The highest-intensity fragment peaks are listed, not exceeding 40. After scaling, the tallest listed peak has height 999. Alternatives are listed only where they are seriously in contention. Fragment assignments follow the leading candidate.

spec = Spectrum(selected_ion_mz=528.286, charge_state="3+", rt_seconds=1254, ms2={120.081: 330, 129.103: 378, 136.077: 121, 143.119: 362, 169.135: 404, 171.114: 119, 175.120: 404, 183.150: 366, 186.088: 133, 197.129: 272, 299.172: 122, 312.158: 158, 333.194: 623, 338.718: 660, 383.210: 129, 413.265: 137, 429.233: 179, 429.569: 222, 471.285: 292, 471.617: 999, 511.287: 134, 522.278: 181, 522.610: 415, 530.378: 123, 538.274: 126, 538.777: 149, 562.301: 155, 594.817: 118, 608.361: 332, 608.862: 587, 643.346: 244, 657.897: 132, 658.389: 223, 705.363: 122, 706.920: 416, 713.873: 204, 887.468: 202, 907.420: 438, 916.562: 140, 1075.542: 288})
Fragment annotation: 120.081 immonium F, 136.077 immonium Y, 175.120 y1, 338.718 y5^2+, 413.265 y3-NH3, 522.278 precursor-H2O^3+, 522.610 precursor-NH3^3+, 562.301 b4, 705.363 y11-NH3^2+, 713.873 y11^2+, 907.420 b7
Putative IDs:
#1 RYLETEDFVVRR (0.90)
Modified residues: none
Chemical formula: C70H111N21O21

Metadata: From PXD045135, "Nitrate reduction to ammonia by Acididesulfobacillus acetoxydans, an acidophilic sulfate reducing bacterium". This sample is of Acididesulfobacillus acetoxydans origin. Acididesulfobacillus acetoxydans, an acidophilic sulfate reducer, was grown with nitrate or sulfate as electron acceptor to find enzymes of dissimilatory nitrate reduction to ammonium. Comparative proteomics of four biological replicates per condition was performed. Sample conditions: strain: DSM 29876; material: cells; medium: anoxic basal medium with glycerol and yeast extract; time: mid-exponential phase; treatment: sulfate as electron acceptor (20 mM sulfate). Digestion protease: trypsin. Fragmentation was carried out by HCD, with Orbitrap Exploris 480 as the instrument.